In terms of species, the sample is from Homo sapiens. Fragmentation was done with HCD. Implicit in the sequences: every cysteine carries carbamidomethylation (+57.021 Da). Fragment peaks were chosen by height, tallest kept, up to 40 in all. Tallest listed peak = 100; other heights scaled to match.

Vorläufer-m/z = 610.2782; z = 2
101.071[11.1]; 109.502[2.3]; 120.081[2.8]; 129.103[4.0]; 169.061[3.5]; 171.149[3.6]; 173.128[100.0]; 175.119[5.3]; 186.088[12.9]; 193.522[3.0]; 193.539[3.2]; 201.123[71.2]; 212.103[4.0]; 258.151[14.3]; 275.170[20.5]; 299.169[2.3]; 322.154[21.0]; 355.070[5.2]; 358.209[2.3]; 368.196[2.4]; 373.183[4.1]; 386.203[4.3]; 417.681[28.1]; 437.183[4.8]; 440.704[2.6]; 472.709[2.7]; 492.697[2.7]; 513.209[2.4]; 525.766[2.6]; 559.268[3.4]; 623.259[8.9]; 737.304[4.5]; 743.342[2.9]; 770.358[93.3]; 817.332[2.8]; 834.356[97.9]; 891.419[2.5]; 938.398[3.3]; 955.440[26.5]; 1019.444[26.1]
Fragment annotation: 175.12: y1; 322.15: y2; 437.18: y3; 623.26: y4; 737.30: y5; 834.36: y6; 417.68: y6²⁺; 1019.44: y8; 201.12: b2; 386.20: b4; 373.18: y3-CH4SO; 770.36: y6-CH4SO; 817.33: y6-NH3; 472.71: y7-H2O²⁺; 955.44: y8-CH4SO; 368.20: b4-H2O; 173.13: a2; 358.21: a4; 186.09: internal-GQ; 212.10: internal-PN; 299.17: internal-LGQ; 513.21: internal-PNWD; 101.07: Imm-Q
Candidate peptides:
1) SLGQPNWDM[+15.9949]R	99%
Elemental formula: C51H78N16O17S
Monoisotopic mass: 1218.5452 Da
Mass error: -2.7 ppm
Explained intensity: 87%
Protein match: Leucine-rich alpha-2-glycoprotein (LRG1, P02750)
Protein positions: 282-291
Organism: Homo sapiens
Order not fixed by the main ion series: S1-L2, G3-Q4